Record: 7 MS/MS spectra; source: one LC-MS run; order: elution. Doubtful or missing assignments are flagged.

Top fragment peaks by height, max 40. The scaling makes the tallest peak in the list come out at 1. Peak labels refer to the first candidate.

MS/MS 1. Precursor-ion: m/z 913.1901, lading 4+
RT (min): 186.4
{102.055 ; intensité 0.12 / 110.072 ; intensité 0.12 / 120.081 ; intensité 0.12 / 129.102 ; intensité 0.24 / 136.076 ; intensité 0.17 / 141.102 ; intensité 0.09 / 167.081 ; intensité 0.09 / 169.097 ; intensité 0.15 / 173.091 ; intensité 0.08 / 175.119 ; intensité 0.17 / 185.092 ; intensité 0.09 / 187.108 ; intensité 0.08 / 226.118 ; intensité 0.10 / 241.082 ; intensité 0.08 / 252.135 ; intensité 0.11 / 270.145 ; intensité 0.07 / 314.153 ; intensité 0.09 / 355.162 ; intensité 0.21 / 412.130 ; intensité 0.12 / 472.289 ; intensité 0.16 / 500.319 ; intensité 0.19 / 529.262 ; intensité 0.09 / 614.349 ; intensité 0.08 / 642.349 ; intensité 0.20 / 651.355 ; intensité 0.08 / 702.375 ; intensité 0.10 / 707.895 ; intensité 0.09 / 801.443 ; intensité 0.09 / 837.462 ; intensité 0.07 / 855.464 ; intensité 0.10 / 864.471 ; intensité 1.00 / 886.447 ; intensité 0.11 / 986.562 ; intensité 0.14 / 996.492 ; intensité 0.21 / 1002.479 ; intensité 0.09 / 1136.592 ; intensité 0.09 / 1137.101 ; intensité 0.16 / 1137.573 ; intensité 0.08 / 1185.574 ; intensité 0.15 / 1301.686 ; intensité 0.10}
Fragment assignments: immonium E = 102.06; immonium F = 120.08; y1 = 175.12; y4-NH3++ = 252.14; PAT internal = 270.15; PAAD internal = 355.16; b6 = 529.26; a7 = 614.35; b7 = 642.35; y15-H3PO4++ = 886.45; b11 = 996.49; y21-H3PO4++ = 1185.57
Call: LPSSSGLPAADVSPATAEEPLS[Phospho]PST[Phospho]PTRRPPFTR
Certainty: doubtful, 20%
Other possibilities: LPSSSGLPAADVSPATAEEPLS[Phospho]PS[Phospho]TPTRRPPFTR, doubtful, 10%; LPSSSGLPAADVSPATAEEPLS[Phospho]PSTPTRRPPFT[Phospho]R, doubtful, 5%; LPSSSGLPAADVSPATAEEPLS[Phospho]PSTPT[Phospho]RRPPFTR, doubtful, 5%
Positional isomers that this scan does not fully resolve.

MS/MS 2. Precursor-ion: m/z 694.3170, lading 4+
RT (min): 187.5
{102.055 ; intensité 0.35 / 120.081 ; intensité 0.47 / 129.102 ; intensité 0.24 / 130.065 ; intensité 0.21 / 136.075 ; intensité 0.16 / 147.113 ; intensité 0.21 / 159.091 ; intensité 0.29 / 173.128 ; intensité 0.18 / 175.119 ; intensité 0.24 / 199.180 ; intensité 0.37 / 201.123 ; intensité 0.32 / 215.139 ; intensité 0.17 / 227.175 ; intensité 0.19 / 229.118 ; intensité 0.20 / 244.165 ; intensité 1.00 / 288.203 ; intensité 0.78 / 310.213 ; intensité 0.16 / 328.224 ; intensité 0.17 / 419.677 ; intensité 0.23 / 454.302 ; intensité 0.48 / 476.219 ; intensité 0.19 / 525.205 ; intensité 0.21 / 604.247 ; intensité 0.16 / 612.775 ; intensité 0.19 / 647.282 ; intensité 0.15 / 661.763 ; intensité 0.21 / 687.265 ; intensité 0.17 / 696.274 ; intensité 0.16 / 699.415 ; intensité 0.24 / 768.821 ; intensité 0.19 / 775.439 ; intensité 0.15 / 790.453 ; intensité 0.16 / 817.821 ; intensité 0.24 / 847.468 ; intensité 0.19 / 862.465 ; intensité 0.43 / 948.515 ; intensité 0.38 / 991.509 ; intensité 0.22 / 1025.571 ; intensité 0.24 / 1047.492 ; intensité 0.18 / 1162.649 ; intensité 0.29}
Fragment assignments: immonium E = 102.06; immonium F = 120.08; y1-H2O = 129.10; y1 = 147.11; immonium W = 159.09; SL-CO internal = 173.13; SL internal = 201.12; DL internal = 229.12; y2 = 244.17; b8-H3PO4++ = 419.68; y4 = 454.30; b9-H3PO4++ = 476.22; b9++ = 525.21; b11-H3PO4++ = 612.78; b11++ = 661.76; y7 = 775.44; y8 = 862.47; y9 = 991.51
Call: TDRGSHS[Phospho]DLWSSSSSLESSSFPLPK
Certainty: doubtful, 35%
Other possibilities: TDRGS[Phospho]HSDLWSSSSSLESSSFPLPK, doubtful, 35%; T[Phospho]DRGSHSDLWSSSSSLESSSFPLPK, doubtful, 25%
Positional isomers that this scan does not fully resolve.
Apparently also in the isolation window: IITLTGPTNAIFK, 2+, precursor 694.91. Ions: b2 = 227.18; b3 = 328.22; y8 = 847.47; y9 = 948.52; y11 = 1162.65

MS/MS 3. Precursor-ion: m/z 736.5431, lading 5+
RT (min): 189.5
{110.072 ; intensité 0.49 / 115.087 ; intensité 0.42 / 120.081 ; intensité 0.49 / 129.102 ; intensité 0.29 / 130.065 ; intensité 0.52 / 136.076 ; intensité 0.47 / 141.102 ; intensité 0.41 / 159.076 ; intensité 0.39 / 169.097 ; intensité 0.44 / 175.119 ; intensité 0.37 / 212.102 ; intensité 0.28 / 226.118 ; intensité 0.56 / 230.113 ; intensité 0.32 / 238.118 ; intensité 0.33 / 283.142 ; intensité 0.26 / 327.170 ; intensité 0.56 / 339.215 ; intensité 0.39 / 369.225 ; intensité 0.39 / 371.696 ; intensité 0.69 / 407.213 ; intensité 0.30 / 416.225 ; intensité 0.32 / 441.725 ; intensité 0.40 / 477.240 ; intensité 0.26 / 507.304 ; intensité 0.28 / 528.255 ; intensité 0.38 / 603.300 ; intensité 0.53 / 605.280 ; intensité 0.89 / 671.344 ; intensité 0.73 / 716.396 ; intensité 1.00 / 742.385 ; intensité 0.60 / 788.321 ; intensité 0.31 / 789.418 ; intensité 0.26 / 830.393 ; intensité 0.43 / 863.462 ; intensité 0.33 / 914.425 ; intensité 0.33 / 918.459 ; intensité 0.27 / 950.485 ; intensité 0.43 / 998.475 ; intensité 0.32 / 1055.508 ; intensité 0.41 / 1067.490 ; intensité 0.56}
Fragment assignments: immonium H = 110.07; y1 = 175.12; SAA-H2O internal = 212.10; PAG internal = 226.12; SAA internal = 230.11; PAGG internal = 283.14; b7-H2O++ = 327.17; b8++ = 371.70; b9++ = 407.21; b4 = 416.23; b10-H3PO4++ = 441.73; b11-H3PO4++ = 477.24; b7 = 671.34; b8 = 742.39; y6 = 788.32; y17++ = 914.43; y19++ = 998.48
Call: RSTAPSAAAS[Phospho]ASASAAASSPAGGGAEALELLEHC[Carbamidomethyl]GVC[Carbamidomethyl]R
Certainty: fairly confident, 85%

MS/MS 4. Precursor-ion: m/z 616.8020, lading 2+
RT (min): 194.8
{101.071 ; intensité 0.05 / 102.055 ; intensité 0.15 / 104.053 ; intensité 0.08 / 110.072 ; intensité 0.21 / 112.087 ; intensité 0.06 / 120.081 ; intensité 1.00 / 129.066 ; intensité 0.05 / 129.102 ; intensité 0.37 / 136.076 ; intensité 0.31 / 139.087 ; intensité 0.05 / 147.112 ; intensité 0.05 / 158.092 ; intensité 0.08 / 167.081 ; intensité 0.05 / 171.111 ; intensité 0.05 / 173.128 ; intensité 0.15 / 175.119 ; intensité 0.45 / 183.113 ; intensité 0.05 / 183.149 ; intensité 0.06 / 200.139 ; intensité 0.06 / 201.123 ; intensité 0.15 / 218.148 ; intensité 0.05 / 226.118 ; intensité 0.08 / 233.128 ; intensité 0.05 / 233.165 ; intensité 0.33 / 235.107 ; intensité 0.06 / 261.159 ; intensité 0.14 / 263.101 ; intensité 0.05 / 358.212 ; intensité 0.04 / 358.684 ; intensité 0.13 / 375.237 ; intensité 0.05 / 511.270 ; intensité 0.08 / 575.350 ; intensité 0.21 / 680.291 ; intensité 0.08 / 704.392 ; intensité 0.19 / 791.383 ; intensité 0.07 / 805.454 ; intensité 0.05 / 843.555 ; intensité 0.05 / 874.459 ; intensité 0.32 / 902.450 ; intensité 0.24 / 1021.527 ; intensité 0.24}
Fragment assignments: immonium E = 102.06; immonium R-NH3 = 112.09; immonium F = 120.08; y1-NH3 = 158.09; SL-CO internal = 173.13; y1 = 175.12; SL-H2O internal = 183.11; SL internal = 201.12; a2 = 233.17; b2 = 261.16; y3-NH3 = 358.21; y3 = 375.24; y9-H3PO4++ = 511.27; y5 = 575.35; y6 = 704.39; y8-H3PO4 = 874.46; y9-H3PO4 = 1021.53
Call: IFS[Phospho]TESLLSR
Certainty: fairly confident, 95%
Other possibilities: IFST[Phospho]ESLLSR, doubtful, 5%
Positional isomers that this scan does not fully resolve.

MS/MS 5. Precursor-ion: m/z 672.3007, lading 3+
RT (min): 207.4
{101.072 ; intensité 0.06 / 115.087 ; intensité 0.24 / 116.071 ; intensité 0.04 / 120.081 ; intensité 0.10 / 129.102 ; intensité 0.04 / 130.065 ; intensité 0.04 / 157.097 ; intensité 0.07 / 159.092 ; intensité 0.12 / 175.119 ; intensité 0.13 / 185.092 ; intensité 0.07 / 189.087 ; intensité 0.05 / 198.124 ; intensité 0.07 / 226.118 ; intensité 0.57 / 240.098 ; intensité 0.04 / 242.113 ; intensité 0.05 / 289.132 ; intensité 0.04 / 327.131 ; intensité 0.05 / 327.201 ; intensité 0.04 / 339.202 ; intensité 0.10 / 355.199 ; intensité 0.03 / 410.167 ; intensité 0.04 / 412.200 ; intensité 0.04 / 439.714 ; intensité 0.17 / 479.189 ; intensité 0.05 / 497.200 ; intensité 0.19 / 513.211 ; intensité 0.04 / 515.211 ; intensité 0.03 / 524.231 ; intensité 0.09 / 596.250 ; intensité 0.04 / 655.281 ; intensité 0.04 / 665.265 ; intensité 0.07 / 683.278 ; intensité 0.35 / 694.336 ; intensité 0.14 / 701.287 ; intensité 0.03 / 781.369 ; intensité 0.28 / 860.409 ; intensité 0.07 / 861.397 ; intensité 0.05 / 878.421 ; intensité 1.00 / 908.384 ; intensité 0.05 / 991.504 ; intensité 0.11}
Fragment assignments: immonium Q = 101.07; PS-CO internal = 157.10; immonium W = 159.09; y1 = 175.12; PS internal = 185.09; b2 = 189.09; PQ-CO internal = 198.12; PQ internal = 226.12; PSG internal = 242.11; y2-NH3 = 289.13; PQL internal = 339.20; LPSG internal = 355.20; WPQ internal = 412.20; y8++ = 439.71; b6-H3PO4 = 515.21; y4 = 524.23; y6 = 694.34; b7-H3PO4 = 701.29; y7 = 781.37; y8-H2O = 860.41; y8-NH3 = 861.40; y8 = 878.42; y9 = 991.50
Call: STS[Phospho]EGAWPQLPSGLSMMR
Certainty: fairly confident, 90%
Other possibilities: S[Phospho]TSEGAWPQLPSGLSMMR, doubtful, 5%
Positional isomers that this scan does not fully resolve.

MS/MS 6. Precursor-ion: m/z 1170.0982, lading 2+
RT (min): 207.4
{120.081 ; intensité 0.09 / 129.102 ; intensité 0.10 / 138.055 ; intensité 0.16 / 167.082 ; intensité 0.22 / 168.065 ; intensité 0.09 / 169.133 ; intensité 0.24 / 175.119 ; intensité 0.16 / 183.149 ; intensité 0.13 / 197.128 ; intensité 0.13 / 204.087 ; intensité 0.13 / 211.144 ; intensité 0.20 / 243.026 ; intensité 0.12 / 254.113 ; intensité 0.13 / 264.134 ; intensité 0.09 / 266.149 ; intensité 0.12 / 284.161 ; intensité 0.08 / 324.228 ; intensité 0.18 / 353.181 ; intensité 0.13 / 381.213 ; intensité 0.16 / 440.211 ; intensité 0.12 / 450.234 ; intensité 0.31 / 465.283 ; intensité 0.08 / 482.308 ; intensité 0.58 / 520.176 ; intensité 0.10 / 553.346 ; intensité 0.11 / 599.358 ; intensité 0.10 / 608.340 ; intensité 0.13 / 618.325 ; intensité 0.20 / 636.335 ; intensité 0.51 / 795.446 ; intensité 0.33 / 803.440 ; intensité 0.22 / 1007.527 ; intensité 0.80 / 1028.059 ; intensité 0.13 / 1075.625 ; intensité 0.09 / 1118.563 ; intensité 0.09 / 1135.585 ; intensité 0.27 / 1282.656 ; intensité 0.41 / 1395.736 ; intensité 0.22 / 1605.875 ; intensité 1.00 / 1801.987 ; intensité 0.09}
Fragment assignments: immonium F = 120.08; PV-CO internal = 169.13; y1 = 175.12; PL-CO internal = 183.15; PV internal = 197.13; PL internal = 211.14; APP internal = 266.15; SPV internal = 284.16; PLL internal = 324.23; b4-H3PO4 = 353.18; PSPV internal = 381.21; b5-H3PO4 = 440.21; y4-NH3 = 465.28; y4 = 482.31; b5-H2O = 520.18; y5 = 553.35; PLLFQ internal = 599.36; b7-H3PO4 = 636.34; y7 = 795.45; y14++ = 803.44; y9 = 1007.53; y19-H3PO4++ = 1028.06; y10-NH3 = 1118.56; y10 = 1135.59; y11 = 1282.66; y12 = 1395.74; y14 = 1605.88; y16 = 1801.99
Call: SVS[Phospho]PSPVPLLFQPDQNAPPIR
Certainty: tentative, 55%
Other possibilities: SVSPS[Phospho]PVPLLFQPDQNAPPIR, doubtful, 35%
Positional isomers that this scan does not fully resolve.

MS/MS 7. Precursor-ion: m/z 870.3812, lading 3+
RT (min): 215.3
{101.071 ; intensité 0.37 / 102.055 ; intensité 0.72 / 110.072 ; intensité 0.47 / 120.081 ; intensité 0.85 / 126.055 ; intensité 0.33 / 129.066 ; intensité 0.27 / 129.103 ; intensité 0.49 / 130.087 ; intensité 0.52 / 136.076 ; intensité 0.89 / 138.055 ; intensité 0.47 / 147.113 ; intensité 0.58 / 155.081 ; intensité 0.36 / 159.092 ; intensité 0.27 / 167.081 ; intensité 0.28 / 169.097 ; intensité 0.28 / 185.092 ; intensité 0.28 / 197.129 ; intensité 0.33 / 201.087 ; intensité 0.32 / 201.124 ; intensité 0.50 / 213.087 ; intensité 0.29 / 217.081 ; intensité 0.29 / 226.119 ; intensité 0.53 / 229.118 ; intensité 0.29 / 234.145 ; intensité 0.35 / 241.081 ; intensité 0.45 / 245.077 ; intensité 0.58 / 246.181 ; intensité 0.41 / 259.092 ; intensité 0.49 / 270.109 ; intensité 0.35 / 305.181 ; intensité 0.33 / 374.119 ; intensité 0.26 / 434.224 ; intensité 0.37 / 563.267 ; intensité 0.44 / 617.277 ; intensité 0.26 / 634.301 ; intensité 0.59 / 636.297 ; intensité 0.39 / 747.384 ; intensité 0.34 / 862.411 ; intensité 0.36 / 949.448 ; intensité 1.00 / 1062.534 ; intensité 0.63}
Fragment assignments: immonium E = 102.06; y1-H2O = 129.10; y1-NH3 = 130.09; y1 = 147.11; b2 = 201.12; y2 = 234.15; GPD internal = 270.11; y3 = 305.18; y4 = 434.22; y5 = 563.27; y6-NH3 = 617.28; y6 = 634.30; y7 = 747.38; y8 = 862.41; y9 = 949.45; y10 = 1062.53
Call: LSSSDS[Phospho]IGPDVT[Phospho]DILSDIAEEASK
Certainty: doubtful, 20%
Other possibilities: LSSS[Phospho]DS[Phospho]IGPDVTDILSDIAEEASK, doubtful, 15%; LSS[Phospho]SDS[Phospho]IGPDVTDILSDIAEEASK, doubtful, 15%; LSSS[Phospho]DSIGPDVT[Phospho]DILSDIAEEASK, doubtful, 10%
Positional isomers that this scan does not fully resolve.

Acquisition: The sample derives from Homo sapiens. Phosphoproteomics of human multiple myeloma cell lines to study RAS-related signaling. Here two lines, MM.1S and AMO-1, are profiled in three biological replicates each, label-free. Conditions of this sample: health: multiple myeloma; strain: AMO-1; extract: phosphopeptide enrichment (Fe3+-IMAC). The proteins were cleaved with trypsin. The measurements used Q Exactive Plus as the mass spectrometer and HCD for fragmentation.